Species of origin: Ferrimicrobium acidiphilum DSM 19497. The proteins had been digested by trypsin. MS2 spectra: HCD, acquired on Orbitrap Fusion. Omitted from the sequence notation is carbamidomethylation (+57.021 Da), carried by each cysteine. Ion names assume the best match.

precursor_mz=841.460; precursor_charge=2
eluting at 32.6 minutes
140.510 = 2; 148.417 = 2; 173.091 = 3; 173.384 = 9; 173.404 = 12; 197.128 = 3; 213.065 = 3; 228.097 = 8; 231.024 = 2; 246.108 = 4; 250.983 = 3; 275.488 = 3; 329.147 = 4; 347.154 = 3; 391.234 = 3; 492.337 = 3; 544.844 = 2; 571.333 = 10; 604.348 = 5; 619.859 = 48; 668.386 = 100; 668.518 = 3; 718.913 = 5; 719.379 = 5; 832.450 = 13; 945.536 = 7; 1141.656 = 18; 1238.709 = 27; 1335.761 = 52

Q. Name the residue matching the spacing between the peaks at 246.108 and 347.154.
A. The spacing of 101.046 matches threonine (T), whose residue mass is 101.048.

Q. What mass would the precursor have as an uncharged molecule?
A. Evaluating 2 × (m/z − 1.00728) gives 1680.905 Da.

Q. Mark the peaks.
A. 604.35: y6, 832.45: y8 +ID, 945.54: y9 +L, 1141.66: y11 +PV, 571.33: y11(2+), 1238.71: y12 +P, 619.86: y12(2+), 1335.76: y13 +P, 668.39: y13(2+), 718.91: y14(2+) +T, 246.11: b3 +SSA, 347.15: b4 +T, 228.10: b3-18, 329.15: b4-18, 173.09: int(AT), 197.13: int(PV), 391.23: int(PPPV)

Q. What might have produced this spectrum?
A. SSATPPPVLIDSVATAR
Confidence in the match: high
Not ruled out: nothing close

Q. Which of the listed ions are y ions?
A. y6, y8, y9, y11, y12, y13 and y14.